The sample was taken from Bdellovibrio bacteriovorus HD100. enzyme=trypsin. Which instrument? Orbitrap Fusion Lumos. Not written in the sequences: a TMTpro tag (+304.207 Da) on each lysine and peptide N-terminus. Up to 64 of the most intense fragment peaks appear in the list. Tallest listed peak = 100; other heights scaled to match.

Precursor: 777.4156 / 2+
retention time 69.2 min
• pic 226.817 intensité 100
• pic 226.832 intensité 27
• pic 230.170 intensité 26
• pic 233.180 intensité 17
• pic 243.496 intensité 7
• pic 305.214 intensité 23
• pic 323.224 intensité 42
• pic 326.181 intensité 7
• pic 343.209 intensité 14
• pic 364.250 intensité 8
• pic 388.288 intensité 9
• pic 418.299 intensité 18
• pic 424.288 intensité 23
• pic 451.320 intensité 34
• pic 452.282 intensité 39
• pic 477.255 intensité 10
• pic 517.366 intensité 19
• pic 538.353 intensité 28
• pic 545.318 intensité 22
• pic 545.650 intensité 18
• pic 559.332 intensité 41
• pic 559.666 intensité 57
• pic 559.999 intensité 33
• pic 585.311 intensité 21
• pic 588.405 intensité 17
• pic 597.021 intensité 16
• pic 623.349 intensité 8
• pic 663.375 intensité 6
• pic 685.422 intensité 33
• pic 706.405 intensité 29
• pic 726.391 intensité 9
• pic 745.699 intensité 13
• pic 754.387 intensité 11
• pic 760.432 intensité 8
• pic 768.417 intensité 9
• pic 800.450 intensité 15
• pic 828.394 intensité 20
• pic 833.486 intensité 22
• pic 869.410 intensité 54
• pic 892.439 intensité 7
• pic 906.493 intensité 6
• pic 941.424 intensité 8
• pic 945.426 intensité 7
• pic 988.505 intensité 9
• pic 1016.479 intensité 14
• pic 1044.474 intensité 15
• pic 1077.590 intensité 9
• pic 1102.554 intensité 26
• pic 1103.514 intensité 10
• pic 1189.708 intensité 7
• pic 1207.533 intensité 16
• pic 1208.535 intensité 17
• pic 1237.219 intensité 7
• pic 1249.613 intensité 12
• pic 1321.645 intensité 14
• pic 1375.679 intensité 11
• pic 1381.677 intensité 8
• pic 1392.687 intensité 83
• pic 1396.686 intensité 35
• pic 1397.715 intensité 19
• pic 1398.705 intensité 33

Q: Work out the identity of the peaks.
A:
ion	m/z
y1	451.320
y2	538.353
y3	685.422
y4	800.450
y6	988.505
y8	1102.554
b1	452.282
b4	623.349
b5	754.387
b6	869.410
b7	1016.479
b8	1103.514
a1	424.288
a5	726.391
parent-H2O 2+	768.417
intact tag	305.214

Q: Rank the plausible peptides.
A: FGGGMDFSK (prob. 99%)

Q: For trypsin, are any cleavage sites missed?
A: The peptide contains none.

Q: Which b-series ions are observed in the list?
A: b1, b4, b5, b6, b7 and b8.

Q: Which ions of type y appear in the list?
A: y1, y2, y3, y4, y6 and y8.